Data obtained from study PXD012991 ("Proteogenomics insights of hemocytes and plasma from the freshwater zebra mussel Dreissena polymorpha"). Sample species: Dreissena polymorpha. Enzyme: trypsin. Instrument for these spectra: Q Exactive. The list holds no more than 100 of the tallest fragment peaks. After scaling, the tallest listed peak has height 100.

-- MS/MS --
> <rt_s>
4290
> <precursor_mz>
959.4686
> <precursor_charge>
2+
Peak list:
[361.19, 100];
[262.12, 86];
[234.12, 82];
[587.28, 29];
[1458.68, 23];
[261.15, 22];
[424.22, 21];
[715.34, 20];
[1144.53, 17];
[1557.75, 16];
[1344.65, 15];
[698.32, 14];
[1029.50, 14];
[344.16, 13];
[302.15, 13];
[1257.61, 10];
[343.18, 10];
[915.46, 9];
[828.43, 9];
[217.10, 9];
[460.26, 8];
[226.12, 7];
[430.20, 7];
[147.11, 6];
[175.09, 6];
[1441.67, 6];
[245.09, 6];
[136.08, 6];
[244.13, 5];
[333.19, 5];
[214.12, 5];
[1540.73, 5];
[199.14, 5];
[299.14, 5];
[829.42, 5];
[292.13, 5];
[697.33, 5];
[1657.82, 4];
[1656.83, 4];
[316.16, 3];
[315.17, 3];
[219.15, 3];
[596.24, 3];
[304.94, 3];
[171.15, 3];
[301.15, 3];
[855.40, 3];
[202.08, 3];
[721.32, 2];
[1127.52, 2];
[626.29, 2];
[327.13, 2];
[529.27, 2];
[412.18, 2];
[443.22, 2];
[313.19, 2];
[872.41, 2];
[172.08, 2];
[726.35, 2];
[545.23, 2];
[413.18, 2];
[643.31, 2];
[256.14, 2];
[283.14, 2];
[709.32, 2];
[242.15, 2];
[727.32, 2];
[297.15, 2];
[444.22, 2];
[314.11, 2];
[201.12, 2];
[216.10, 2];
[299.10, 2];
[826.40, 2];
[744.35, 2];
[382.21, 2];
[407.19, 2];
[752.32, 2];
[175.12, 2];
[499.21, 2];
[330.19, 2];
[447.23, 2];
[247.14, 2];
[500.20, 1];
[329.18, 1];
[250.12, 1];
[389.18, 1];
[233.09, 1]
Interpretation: NFVVNSLDNSIQYYNK - high, 99%
Elemental formula: C86H128N22O28 | Calculated monoisotopic mass: 1916.9268 Da | Bonds covered: 14 of 15 | Taxon: Dreissena polymorpha | Observed mass: 1916.923 Da
Fragment annotation: 136.08 immonium Y; 147.11 y1; 171.15 internal VV-CO; 199.14 internal VV; 201.12 internal SL; 202.08 internal NS; 214.12 internal VN; 219.15 internal FV-CO; 234.12 a2; 242.15 internal IQ; 244.13 y2-NH3; 245.09 b2-NH3; 247.14 internal FV; 261.15 y2; 262.12 b2; 283.14 internal VNS-H2O; 292.13 internal QY; 297.15 internal NSL-H2O; 299.14 internal YY-CO; 301.15 internal VNS; 313.19 internal VVN; 315.17 internal NSL; 327.13 internal YY; 329.18 internal SIQ; 333.19 a3; 343.18 b3-H2O; 344.16 b3-NH3; 361.19 b3; 407.19 y3-NH3; 424.22 y3; 430.20 internal NSLD; 443.22 b4-NH3; 460.26 b4; 587.28 y4; 643.31 b6-H2O; 698.32 y5-NH3; 715.34 y5; 828.43 y6; 872.41 b8-NH3; 915.46 y7; 1029.50 y8; 1144.53 y9; 1257.61 y10; 1344.65 y11; 1441.67 y12-NH3; 1458.68 y12; 1540.73 y13-NH3; 1557.75 y13; 1656.83 y14; 1657.82 y14 M+1